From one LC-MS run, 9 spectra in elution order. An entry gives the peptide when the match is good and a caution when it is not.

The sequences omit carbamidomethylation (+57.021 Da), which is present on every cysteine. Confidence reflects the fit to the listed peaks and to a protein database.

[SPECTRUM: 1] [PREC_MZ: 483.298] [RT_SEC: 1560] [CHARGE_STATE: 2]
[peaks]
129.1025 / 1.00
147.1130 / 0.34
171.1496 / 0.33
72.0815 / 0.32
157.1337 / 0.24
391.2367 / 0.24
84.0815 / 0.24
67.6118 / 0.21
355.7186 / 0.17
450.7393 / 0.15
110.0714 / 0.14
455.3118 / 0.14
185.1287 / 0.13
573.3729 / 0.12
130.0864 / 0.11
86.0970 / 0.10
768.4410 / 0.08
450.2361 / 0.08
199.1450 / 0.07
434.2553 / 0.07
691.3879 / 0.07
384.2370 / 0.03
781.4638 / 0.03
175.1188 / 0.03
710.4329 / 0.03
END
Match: ALAHAAGVKK, 99%
Theoretical neutral mass: 964.5818 Da | Bond coverage: 5 of 9 | Neutral mass: 964.581 Da | Residues the ladder does not order: A1-L2, A5-V8
Peak annotations:
| m/z | ion |
|---|---|
| 129.1025 | y1-H2O |
| 147.1130 | y1 |
| 72.0815 | imm(V) |
| 157.1337 | a2 |
| 391.2367 | y8^2 |
| 84.0815 | imm(K-NH3) |
| 355.7186 | y7^2 |
| 110.0714 | imm(H) |
| 185.1287 | b2 |
| 573.3729 | y6 |
| 130.0864 | y1-NH3 |
| 86.0970 | imm(L/I) |
| 691.3879 | b8 |
| 781.4638 | y8 |
| 710.4329 | y7 |

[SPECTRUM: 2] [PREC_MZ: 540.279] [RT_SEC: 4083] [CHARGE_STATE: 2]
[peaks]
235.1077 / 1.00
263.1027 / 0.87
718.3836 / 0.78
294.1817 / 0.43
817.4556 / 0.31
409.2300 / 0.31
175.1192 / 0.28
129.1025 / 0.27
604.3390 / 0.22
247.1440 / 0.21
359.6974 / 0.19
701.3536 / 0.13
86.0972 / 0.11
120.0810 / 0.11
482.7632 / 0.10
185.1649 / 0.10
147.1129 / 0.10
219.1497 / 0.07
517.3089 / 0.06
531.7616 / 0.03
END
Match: DFVNSVKDR, 99%
Theoretical neutral mass: 1078.5407 Da | Bond coverage: 6 of 8 | Neutral mass: 1078.543 Da | Residues the ladder does not order: V6-D8
Peak annotations:
| m/z | ion |
|---|---|
| 235.1077 | a2 |
| 263.1027 | b2 |
| 718.3836 | y6 |
| 817.4556 | y7 |
| 409.2300 | y7^2 |
| 175.1192 | y1 |
| 604.3390 | y5 |
| 247.1440 | int(FV) |
| 359.6974 | y6^2 |
| 701.3536 | y6-NH3 |
| 120.0810 | imm(F) |
| 482.7632 | y8^2 |
| 219.1497 | int(FV-CO) |
| 517.3089 | y4 |
| 531.7616 | precursor-NH3^2 |

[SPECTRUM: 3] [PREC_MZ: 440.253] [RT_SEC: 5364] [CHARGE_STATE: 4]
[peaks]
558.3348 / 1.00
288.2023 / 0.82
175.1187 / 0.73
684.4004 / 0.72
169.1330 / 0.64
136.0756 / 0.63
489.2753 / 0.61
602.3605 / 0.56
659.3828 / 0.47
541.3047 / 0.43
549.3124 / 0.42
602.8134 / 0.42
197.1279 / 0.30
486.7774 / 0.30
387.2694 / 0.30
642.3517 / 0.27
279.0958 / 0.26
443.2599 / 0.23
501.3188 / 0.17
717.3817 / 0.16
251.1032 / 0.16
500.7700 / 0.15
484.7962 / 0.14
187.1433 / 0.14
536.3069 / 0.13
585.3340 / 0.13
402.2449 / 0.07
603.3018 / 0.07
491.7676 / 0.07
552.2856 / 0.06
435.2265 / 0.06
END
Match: IREGKDTISVTGNVLR, 90%
Theoretical neutral mass: 1756.9795 Da | Bond coverage: 7 of 15 | Neutral mass: 1756.983 Da | Residues the ladder does not order: I1-S9
Peak annotations:
| m/z | ion |
|---|---|
| 558.3348 | y5 |
| 288.2023 | y2 |
| 175.1187 | y1 |
| 659.3828 | y6 |
| 541.3047 | y5-NH3 |
| 387.2694 | y3 |
| 642.3517 | y6-NH3 |
| 501.3188 | y4 |
| 500.7700 | b9^2 |
| 491.7676 | b9-H2O^2 |

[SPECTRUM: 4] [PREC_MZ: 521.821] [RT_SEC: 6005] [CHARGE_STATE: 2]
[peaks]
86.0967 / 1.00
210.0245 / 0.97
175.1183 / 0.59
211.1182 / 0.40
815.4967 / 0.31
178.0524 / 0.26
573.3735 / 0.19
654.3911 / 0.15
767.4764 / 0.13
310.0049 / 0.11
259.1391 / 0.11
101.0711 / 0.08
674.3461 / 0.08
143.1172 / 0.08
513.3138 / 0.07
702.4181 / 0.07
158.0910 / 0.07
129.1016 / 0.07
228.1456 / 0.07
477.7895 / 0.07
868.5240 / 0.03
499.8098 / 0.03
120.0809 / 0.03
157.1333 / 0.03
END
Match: ARLELALTR, 99%
Theoretical neutral mass: 1041.6295 Da | Bond coverage: 6 of 8 | Neutral mass: 1041.627 Da | Residues the ladder does not order: A1-R2, L5-A6
Peak annotations:
| m/z | ion |
|---|---|
| 86.0967 | imm(L/I) |
| 175.1183 | y1 |
| 211.1182 | b2-NH3 |
| 815.4967 | y7 |
| 573.3735 | y5 |
| 654.3911 | b6 |
| 767.4764 | b7 |
| 259.1391 | y2-NH3 |
| 513.3138 | precursor-NH3^2 |
| 702.4181 | y6 |
| 158.0910 | y1-NH3 |
| 228.1456 | b2 |
| 477.7895 | y8-NH3^2 |
| 868.5240 | b8 |

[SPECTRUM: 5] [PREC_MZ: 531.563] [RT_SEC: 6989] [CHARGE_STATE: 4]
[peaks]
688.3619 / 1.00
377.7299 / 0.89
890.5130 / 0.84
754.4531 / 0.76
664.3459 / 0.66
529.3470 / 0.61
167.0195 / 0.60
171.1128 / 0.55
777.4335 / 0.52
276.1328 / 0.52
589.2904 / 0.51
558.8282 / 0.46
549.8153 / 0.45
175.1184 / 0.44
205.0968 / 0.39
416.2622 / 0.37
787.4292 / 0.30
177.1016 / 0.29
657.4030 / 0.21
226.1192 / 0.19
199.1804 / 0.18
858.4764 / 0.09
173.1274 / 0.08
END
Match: ARKEVIVSSGAIASPQLLQR, 90%
Theoretical neutral mass: 2122.2222 Da | Bond coverage: 6 of 19 | Neutral mass: 2122.223 Da | Residues the ladder does not order: A1-A11, I12-S14, L18-Q19
Peak annotations:
| m/z | ion |
|---|---|
| 377.7299 | y6^2 |
| 754.4531 | y6 |
| 529.3470 | y4 |
| 549.8153 | b11^2 |
| 175.1184 | y1 |
| 416.2622 | y3 |
| 657.4030 | y5 |

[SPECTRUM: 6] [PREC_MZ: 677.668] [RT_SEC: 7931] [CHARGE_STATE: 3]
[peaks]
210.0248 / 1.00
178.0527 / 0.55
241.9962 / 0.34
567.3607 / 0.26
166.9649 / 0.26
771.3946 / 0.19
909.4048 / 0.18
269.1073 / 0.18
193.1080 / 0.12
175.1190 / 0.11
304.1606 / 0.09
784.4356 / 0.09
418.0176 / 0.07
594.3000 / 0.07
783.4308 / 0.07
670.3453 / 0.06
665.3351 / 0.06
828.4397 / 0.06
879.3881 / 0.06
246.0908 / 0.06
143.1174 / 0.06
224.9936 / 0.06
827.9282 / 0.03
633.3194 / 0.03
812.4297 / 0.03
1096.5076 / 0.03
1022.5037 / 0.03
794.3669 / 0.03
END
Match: GMGMIGGRPGFGGSSDPVPVR, 90%
Theoretical neutral mass: 2029.9826 Da | Bond coverage: 4 of 20 | Neutral mass: 2029.982 Da | Residues the ladder does not order: G1-G3, M4-I5, G6-D16, P17-V20
Peak annotations:
| m/z | ion |
|---|---|
| 567.3607 | y5 |
| 771.3946 | y16^2 |
| 175.1190 | y1 |
| 246.0908 | b3 |

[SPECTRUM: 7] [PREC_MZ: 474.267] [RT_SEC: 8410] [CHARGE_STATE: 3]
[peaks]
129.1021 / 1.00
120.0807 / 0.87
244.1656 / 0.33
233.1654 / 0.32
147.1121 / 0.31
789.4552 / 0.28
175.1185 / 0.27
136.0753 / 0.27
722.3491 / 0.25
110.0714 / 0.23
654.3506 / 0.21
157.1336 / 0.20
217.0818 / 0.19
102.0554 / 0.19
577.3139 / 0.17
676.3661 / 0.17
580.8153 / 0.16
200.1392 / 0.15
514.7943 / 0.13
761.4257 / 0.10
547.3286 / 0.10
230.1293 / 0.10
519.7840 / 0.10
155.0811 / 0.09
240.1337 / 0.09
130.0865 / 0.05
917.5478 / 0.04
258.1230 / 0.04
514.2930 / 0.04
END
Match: IFDQKIEFGPVK, 50%; else IFDQKLEFGPVK, 50%
Neutral mass: 1419.779 Da
Peak annotations for the first candidate:
| m/z | ion |
|---|---|
| 129.1021 | y1-H2O |
| 120.0807 | imm(F) |
| 233.1654 | a2 |
| 147.1121 | y1 |
| 789.4552 | y7 |
| 654.3506 | y11^2 |
| 102.0554 | imm(E) |
| 676.3661 | y6 |
| 580.8153 | y10^2 |
| 514.7943 | y9-NH3^2 |
| 547.3286 | y5 |
| 155.0811 | int(GP) |
| 130.0865 | y1-NH3 |
| 917.5478 | y8 |
| 514.2930 | y9-H2O^2 |

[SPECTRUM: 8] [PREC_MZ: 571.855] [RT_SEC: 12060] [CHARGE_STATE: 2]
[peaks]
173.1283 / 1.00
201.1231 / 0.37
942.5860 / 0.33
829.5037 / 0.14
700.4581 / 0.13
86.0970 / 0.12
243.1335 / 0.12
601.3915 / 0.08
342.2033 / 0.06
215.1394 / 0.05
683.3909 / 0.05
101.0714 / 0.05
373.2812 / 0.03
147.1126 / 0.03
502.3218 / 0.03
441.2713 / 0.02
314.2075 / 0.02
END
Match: TVLEVVELIK, 99%
Theoretical neutral mass: 1141.6958 Da | Bond coverage: 7 of 9 | Neutral mass: 1141.695 Da | Residues the ladder does not order: T1-V2
Peak annotations:
| m/z | ion |
|---|---|
| 173.1283 | a2 |
| 201.1231 | b2 |
| 942.5860 | y8 |
| 829.5037 | y7 |
| 700.4581 | y6 |
| 86.0970 | imm(L/I) |
| 243.1335 | int(LE) |
| 601.3915 | y5 |
| 342.2033 | int(VLE) |
| 215.1394 | int(LE-CO) |
| 373.2812 | y3 |
| 147.1126 | y1 |
| 502.3218 | y4 |
| 441.2713 | int(VLEV) |
| 314.2075 | b3 |

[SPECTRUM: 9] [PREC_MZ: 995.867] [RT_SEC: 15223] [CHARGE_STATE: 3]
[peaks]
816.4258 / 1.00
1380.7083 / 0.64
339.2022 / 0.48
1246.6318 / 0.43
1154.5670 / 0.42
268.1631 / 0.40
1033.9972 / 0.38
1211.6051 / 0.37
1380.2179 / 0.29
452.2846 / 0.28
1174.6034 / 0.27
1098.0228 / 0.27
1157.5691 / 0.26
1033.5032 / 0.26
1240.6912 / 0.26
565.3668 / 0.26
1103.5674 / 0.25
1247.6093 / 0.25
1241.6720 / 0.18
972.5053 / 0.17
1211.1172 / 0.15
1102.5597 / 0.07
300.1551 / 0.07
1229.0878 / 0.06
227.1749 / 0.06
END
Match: ILPAVAILEGEYGRTDIAMGVPCVLAEK, 90%
Theoretical neutral mass: 2984.5715 Da | Bond coverage: 10 of 27 | Neutral mass: 2984.579 Da | Residues the ladder does not order: P3-V5, G10-I17, G20-V21, P22-K28
Peak annotations:
| m/z | ion |
|---|---|
| 816.4258 | y7 |
| 1380.7083 | y26^2 M+1 |
| 339.2022 | int(PAVA) |
| 1246.6318 | y23^2 |
| 1154.5670 | y21^2 |
| 268.1631 | int(PAV) |
| 1033.9972 | y19^2 M+1 |
| 1380.2179 | y26^2 |
| 452.2846 | int(PAVAI) |
| 1174.6034 | y11 |
| 1098.0228 | y20^2 |
| 1157.5691 | y11-NH3 |
| 1033.5032 | y19^2 |
| 565.3668 | b6 |
| 1103.5674 | y10 |
| 972.5053 | y9 |
| 1211.1172 | y22^2 |
| 300.1551 | int(LEG) |
| 227.1749 | b2 |

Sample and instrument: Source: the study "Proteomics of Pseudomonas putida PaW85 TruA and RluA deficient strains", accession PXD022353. The sample was sourced from Pseudomonas putida KT2440. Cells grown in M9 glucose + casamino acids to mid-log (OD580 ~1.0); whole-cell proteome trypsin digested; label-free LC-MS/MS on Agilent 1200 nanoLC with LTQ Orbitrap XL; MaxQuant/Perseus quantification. Proteins were digested with trypsin. Run on LTQ Orbitrap XL.